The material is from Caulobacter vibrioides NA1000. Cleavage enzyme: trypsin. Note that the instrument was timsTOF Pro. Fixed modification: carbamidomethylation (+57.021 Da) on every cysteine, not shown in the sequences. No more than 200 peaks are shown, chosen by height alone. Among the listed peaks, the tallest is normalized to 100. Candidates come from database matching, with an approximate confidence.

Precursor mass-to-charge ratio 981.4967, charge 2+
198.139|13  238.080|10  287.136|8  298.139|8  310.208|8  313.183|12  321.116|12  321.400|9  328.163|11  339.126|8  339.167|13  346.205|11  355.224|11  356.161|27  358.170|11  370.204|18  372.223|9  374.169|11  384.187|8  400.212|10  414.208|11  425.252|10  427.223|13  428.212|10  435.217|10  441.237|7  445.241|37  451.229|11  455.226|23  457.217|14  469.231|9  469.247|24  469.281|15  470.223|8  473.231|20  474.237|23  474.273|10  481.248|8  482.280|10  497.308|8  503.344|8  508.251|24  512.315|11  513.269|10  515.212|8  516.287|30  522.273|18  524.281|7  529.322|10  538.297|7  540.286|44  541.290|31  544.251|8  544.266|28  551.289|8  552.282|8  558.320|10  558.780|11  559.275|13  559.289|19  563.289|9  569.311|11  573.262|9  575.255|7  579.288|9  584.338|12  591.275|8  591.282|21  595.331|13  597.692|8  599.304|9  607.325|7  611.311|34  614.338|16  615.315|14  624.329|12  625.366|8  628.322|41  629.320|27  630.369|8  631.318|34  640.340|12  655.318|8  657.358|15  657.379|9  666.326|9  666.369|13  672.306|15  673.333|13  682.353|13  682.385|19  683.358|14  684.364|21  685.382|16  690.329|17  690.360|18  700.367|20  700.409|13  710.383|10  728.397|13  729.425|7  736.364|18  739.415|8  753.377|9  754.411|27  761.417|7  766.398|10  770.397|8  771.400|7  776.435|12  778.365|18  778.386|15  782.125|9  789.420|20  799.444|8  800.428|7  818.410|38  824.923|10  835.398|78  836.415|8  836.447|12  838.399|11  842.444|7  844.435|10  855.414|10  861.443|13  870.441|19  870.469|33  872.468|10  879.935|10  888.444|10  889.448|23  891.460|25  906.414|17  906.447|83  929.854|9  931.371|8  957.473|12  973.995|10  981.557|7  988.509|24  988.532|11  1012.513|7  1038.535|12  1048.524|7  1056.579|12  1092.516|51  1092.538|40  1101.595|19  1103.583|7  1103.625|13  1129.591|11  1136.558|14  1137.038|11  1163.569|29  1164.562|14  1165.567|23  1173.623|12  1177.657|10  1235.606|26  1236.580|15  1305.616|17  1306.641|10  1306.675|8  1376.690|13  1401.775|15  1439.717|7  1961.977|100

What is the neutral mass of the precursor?
Using (m/z − 1.00728) × 2, the mass is 1960.979 Da.

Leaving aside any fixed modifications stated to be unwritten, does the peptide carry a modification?
No, none to report.

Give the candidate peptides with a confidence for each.
VSTGGALAAAAWAGFDAAAQR [very high, 99%]

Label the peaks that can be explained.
[(516.287, "y5"), (631.318, "y6"), (778.386, "y7"), (835.398, "y8"), (906.447, "y9"), (1092.516, "y10"), (1163.569, "y11"), (1305.616, "y13"), (1376.690, "y14"), (888.444, "y19²⁺"), (473.231, "b6"), (657.358, "b8"), (728.397, "b9"), (799.444, "b10"), (870.469, "b11"), (736.364, "y15-H2O²⁺"), (879.935, "y19-NH3²⁺"), (384.187, "b5-H2O"), (455.226, "b6-H2O"), (710.383, "b9-H2O"), (1038.535, "b12-H2O"), (445.241, "a6"), (1961.977, "p"), (287.136, "internal TGGA"), (1164.562, "y11 isotope")]

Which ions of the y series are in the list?
y5, y6, y7, y8, y9, y10, y11, y13, y14 and y19.